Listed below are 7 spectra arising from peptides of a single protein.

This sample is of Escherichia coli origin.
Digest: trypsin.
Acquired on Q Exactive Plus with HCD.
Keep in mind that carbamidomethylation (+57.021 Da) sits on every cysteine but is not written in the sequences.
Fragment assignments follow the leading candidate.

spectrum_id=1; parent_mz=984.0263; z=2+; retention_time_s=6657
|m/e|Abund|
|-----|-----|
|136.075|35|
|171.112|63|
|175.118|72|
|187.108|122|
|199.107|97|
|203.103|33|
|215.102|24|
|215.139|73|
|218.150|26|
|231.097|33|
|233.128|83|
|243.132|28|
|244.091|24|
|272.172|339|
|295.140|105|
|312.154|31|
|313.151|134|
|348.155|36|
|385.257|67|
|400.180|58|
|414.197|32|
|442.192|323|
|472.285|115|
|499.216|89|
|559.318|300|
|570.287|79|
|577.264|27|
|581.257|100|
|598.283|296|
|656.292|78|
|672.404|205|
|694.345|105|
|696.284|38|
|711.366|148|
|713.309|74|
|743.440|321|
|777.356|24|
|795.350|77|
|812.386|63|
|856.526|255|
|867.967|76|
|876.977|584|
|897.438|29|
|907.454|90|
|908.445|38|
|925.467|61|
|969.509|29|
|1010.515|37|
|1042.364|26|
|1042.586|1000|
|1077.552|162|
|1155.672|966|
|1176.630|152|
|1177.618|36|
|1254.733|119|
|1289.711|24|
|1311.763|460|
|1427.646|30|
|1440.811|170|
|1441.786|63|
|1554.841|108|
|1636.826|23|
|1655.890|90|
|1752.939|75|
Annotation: y1+ +R at 175.118, y2+ +P at 272.172, y3+ +L at 385.257, y4+ +S at 472.285, y5+ +S at 559.318, y6+ +L at 672.404, y7+ +A at 743.440, y8+ +I at 856.526, y10+ +GE at 1042.586, y11+ +L at 1155.672, y12+ +V at 1254.733, y13+ +G at 1311.763, y14+ +E at 1440.811, y15+ +N at 1554.841, y16+ +T at 1655.890, y17+ +P at 1752.939, y17++ at 876.977, b2+ +DV at 215.102, b3+ +P at 312.154, b6+ +TNE at 656.292, b7+ +G at 713.309, b8+ +V at 812.386, b9+ +L at 925.467, y17-H2O++ at 867.967, b7-NH3+ at 696.284, b8-NH3+ at 795.350, b9-H2O+ at 907.454, b9-NH3+ at 908.445, a2+ at 187.108, internal LG at 171.112, internal PT at 199.107, internal EI-CO at 215.139, internal EI at 243.132, internal NE at 244.091, internal PTN-H2O at 295.140, internal PTN at 313.151, internal NEGV at 400.180, internal PTNE at 442.192, internal PTNEG at 499.216, internal PTNEGV at 598.283
Call: DVPTNEGVLGEIALSSLPR
Est. probability: 99%
Lower-ranked matches: none close

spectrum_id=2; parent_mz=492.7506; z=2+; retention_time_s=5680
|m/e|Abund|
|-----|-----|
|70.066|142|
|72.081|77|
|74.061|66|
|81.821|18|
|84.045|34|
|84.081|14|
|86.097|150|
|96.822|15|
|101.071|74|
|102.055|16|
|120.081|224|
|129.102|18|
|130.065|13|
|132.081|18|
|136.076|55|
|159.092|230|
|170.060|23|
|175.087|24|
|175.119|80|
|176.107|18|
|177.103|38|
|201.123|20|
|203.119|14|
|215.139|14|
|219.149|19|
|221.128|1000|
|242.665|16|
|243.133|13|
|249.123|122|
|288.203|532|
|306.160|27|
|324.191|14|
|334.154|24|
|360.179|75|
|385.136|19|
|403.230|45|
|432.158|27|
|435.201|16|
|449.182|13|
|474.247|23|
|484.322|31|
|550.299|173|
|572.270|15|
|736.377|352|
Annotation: y1+ +R at 175.119, y2+ +I at 288.203, y3+ +D at 403.230, y4+ +F at 550.299, y5+ +W at 736.377, b2+ +TF at 249.123, b3+ +W at 435.201, y5-NH3++ at 360.179, a1+ at 74.061, a2+ at 221.128, internal FW-CO at 306.160, internal FW at 334.154, internal WFD at 449.182, L/I immonium at 86.097, F immonium at 120.081, W immonium at 159.092
Call: TFWFDIR
Est. probability: 99%
Lower-ranked matches: none close

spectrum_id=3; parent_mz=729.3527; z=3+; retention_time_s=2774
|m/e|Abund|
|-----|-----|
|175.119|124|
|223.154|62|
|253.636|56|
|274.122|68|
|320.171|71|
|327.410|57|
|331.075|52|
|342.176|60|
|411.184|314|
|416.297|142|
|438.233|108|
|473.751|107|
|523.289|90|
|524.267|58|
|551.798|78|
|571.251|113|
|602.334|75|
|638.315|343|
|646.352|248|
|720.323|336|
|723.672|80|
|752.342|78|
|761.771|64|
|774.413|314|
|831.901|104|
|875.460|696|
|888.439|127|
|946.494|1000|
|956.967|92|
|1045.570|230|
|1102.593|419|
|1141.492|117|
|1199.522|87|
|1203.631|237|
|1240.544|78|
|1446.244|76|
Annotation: y1+ +R at 175.119, y3+ +KL at 416.297, y5+ +DD at 646.352, y6+ +Q at 774.413, y7+ +T at 875.460, y7++ at 438.233, y8+ +A at 946.494, y8++ at 473.751, y9+ +V at 1045.570, y9++ at 523.289, y10+ +G at 1102.593, y10++ at 551.798, y11+ +T at 1203.631, y15++ at 831.901, y16++ +L at 888.439, y17++ +H at 956.967, b2+ +IC at 274.122, b3+ +H at 411.184, b4+ +L at 524.267, b5+ +N at 638.315, b6+ +N at 752.342, b10+ at 1141.492, b10++ at 571.251, b11+ +V at 1240.544, b4-H2O++ at 253.636, parent-NH3+++ at 723.672, internal LNN at 342.176
Call: ICHLNNCATGVATQDDKLR
Est. probability: 99%
Lower-ranked matches: none close

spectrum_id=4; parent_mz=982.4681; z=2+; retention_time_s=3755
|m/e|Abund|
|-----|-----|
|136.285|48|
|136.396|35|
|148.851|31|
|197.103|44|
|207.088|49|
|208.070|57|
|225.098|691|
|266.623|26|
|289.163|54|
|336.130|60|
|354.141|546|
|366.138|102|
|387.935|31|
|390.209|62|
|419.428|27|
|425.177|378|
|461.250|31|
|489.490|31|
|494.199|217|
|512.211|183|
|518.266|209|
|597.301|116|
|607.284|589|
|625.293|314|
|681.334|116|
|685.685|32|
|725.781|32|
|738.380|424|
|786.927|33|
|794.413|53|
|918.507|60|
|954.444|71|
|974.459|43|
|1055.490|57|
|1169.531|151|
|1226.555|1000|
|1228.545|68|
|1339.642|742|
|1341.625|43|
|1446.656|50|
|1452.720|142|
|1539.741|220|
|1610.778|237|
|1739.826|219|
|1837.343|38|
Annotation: y3+ +GGR at 289.163, y4+ +T at 390.209, y5+ +A at 461.250, y6+ +G at 518.266, y7+ +Y at 681.334, y8+ +L at 794.413, y9+ +C at 954.444, y10+ +T at 1055.490, y11+ +N at 1169.531, y12+ +G at 1226.555, y13+ +I at 1339.642, y14+ +I at 1452.720, y15+ +S at 1539.741, y16+ +A at 1610.778, y17+ +E at 1739.826, b2+ +SH at 225.098, b3+ +E at 354.141, b4+ +A at 425.177, b5+ +S at 512.211, b6+ +I at 625.293, b7+ +I at 738.380, b13+ at 1446.656, b2-H2O+ at 207.088, b3-H2O+ at 336.130, b5-H2O+ at 494.199, b6-H2O+ at 607.284, a2+ at 197.103, a6+ at 597.301
Call: SHEASIIGNTCLYGATGGR
Est. probability: 99%
Lower-ranked matches: none close

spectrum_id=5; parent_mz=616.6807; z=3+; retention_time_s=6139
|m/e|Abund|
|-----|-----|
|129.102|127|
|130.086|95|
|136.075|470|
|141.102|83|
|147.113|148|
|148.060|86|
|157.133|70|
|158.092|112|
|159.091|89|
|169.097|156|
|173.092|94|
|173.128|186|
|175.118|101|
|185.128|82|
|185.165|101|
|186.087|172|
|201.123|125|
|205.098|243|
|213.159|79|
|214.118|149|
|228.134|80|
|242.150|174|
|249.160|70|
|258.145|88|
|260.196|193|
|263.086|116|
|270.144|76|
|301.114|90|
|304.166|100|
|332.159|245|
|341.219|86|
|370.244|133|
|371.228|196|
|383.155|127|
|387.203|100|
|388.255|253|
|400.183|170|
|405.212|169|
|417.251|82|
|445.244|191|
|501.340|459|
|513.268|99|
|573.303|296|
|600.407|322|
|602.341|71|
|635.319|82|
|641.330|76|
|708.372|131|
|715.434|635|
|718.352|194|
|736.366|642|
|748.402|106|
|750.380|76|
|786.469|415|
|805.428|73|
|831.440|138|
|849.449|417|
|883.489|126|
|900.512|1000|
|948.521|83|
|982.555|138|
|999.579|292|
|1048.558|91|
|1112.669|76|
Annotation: y1+ +K at 147.113, y2+ +I at 260.196, y3+ +Q at 388.255, y4+ +I at 501.340, y5+ +V at 600.407, y6+ +D at 715.434, y7+ +A at 786.469, y8+ +N at 900.512, y9+ +V at 999.579, y10+ +L at 1112.669, b2+ +FG at 205.098, b3+ +V at 304.166, b4+ +T at 405.212, b6+ +PA at 573.303, b7+ +Y at 736.366, b8+ +L at 849.449, b9+ +V at 948.521, y1-H2O+ at 129.102, y1-NH3+ at 130.086, y3-H2O+ at 370.244, y3-NH3+ at 371.228, y8-NH3+ at 883.489, y9-NH3+ at 982.555, b4-H2O+ at 387.203, b7-H2O+ at 718.352, b8-H2O+ at 831.440, a7+ at 708.372, internal PA-CO at 141.102, internal NA-CO at 158.092, internal PA at 169.097, internal VT-CO at 173.128, internal LV-CO at 185.165, internal NA at 186.087, internal VT at 201.123, internal LV at 213.159, internal VN at 214.118, internal IQ at 242.150, internal GVT at 258.145, internal TPA at 270.144, internal NAD at 301.114, internal PAY at 332.159, internal VIQ at 341.219, internal VNAD at 400.183, internal PAYL at 445.244, Y immonium at 136.075
Call: FGVTPAYLVNADVIQIK
Est. probability: 99%
Lower-ranked matches: none close

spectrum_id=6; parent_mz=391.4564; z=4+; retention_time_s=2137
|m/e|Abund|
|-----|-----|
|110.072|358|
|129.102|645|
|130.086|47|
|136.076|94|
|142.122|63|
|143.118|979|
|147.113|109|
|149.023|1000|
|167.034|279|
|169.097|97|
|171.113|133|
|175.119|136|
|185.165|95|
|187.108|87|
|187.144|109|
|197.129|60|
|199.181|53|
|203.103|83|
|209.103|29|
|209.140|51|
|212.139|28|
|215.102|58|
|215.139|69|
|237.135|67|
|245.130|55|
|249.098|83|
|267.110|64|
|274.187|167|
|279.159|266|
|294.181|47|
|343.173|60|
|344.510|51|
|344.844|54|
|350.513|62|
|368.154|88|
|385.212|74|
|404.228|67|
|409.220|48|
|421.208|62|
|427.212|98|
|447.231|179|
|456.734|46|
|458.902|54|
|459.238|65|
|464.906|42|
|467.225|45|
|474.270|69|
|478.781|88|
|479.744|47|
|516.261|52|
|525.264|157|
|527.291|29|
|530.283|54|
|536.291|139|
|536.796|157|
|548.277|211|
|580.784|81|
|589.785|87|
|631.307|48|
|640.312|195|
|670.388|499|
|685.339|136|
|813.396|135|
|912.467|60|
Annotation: y1+ +R at 175.119, y4+ +GSQ at 447.231, y5+ +T at 548.277, y6+ +H at 685.339, y6++ at 343.173, y7+ +Q at 813.396, y8+ +V at 912.467, y8++ at 456.734, y9++ +H at 525.264, y9+++ at 350.513, y10++ +E at 589.785, y11++ +T at 640.312, y11+++ at 427.212, y12+++ +I at 464.906, b2+ +GL at 171.113, y9-H2O++ at 516.261, y10-H2O++ at 580.784, y11-H2O++ at 631.307, a2+ at 143.118, internal TEH at 368.154, internal TEHV at 467.225, H immonium at 110.072
Call: GLITEHVQHTGSQR
Est. probability: 99%
Lower-ranked matches: none close

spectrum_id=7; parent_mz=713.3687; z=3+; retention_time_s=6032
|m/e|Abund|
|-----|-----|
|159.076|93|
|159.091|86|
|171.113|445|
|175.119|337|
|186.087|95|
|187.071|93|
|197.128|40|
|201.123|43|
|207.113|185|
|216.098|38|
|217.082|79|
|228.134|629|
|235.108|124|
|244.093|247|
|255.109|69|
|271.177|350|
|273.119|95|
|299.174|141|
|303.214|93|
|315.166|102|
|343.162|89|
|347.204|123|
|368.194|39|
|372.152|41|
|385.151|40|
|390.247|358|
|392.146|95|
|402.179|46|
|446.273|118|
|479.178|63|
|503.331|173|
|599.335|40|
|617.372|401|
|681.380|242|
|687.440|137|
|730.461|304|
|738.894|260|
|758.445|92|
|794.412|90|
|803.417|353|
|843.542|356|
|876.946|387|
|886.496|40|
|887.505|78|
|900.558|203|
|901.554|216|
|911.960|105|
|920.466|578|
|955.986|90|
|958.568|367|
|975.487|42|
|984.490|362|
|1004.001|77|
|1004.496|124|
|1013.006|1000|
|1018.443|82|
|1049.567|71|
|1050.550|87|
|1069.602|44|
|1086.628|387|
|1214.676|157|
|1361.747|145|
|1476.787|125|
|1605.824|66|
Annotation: y1+ +R at 175.119, y2+ +K at 303.214, y3+ +S at 390.247, y4+ +L at 503.331, y5+ +N at 617.372, y6+ +L at 730.461, y7+ +L at 843.542, y8+ +D at 958.568, y9+ +Q at 1086.628, y10+ +Q at 1214.676, y11+ +F at 1361.747, y11++ at 681.380, y12+ +D at 1476.787, y12++ at 738.894, y13+ +E at 1605.824, y13++ at 803.417, y14++ +F at 876.946, y15++ +S at 920.466, y16++ +A at 955.986, y17++ +G at 984.490, y18++ +G at 1013.006, b2+ +IG at 171.113, b3+ +G at 228.134, b4+ +A at 299.174, y9-NH3+ at 1069.602, y10-NH3++ at 599.335, y13-H2O++ at 794.412, y15-NH3++ at 911.960, y17-H2O++ at 975.487, y18-H2O++ at 1004.001, y18-NH3++ at 1004.496, b5-H2O+ at 368.194, a4+ at 271.177, internal AS at 159.076, internal GGA at 186.087, internal LS at 201.123, internal SF-CO at 207.113, internal GAS at 216.098, internal SF at 235.108, internal GGAS at 273.119, internal NLS at 315.166, internal QQD at 372.152, internal FED at 392.146, internal SFED at 479.178
Call: IGGASFEDFQQDLLNLSKR
Est. probability: 99%
Lower-ranked matches: none close
Likely co-fragmented peptide: DAGVMAASWAQYQAQDALIK (3+, m/z 713.02): b2+ at 187.071, b3+ at 244.093, b4+ at 343.162, y7+ at 758.445, y8+ at 886.496, y9+ at 1049.567

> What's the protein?
Glutamate synthase [NADPH] large chain (gltB, P09831).

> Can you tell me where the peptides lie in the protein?
DVPTNEGVLGEIALSSLPR (118-136), IGGASFEDFQQDLLNLSKR (752-770), FGVTPAYLVNADVIQIK (915-931), ICHLNNCATGVATQDDKLR (1107-1125), TFWFDIR (1232-1238), SHEASIIGNTCLYGATGGR (1319-1337), GLITEHVQHTGSQR (1429-1442).

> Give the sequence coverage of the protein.
covered=114; length=1486 residues; coverage=8%